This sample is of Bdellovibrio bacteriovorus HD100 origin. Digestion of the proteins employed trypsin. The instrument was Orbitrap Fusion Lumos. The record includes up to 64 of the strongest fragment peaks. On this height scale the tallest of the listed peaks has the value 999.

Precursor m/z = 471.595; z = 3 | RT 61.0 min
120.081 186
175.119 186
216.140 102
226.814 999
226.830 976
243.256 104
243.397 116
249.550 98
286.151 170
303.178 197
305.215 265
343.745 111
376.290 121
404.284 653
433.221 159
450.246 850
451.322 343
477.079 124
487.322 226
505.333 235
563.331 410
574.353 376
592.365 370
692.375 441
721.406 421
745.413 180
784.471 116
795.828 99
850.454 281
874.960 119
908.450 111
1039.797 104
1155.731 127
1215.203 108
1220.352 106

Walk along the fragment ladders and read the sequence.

At charge 3+, a precursor m/z of 471.595 gives a neutral mass of 1411.763 Da.

y series read C-terminus first; origin at water plus a proton (19.018):
y1 175.119: +156.101 = R
y2 303.178: +128.059 = Q
y3 450.246: +147.068 = F
y4 563.331: +113.085 = L/I
y5 692.375: +129.044 = E
y7 908.450: +216.075 = possibly C + L/I, or D + T, or E + S (order not shown)
From the final y ion to the whole peptide (MH+): 504.32 = possibly L/I + S, or T + V, after taking off the terminal +304.21 (order not shown)

b ions, from the N-terminus, starting at a proton (1.007):
b1 404.284: +403.277 = V with the terminal +304.21
b2 505.333: +101.049 = T
b3 592.365: +87.032 = S
b4 721.406: +129.041 = E
b5 850.454: +129.048 = E

Matched peptide: (tmtpro)-VTSEELFQR. Calculated mass: 1411.763 Da. Telling L from I takes more than these masses.

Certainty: 99%
Annotated peaks:
ion	m/z
imm(F)	120.081
y1	175.119
y2-NH3	286.151
y2	303.178
whole tag	305.215
a1	376.290
b1	404.284
y3-NH3	433.221
y3	450.246
b2-H2O	487.322
b2	505.333
y4	563.331
b3-H2O	574.353
b3	592.365
y5	692.375
b4	721.406
b5	850.454
y7	908.450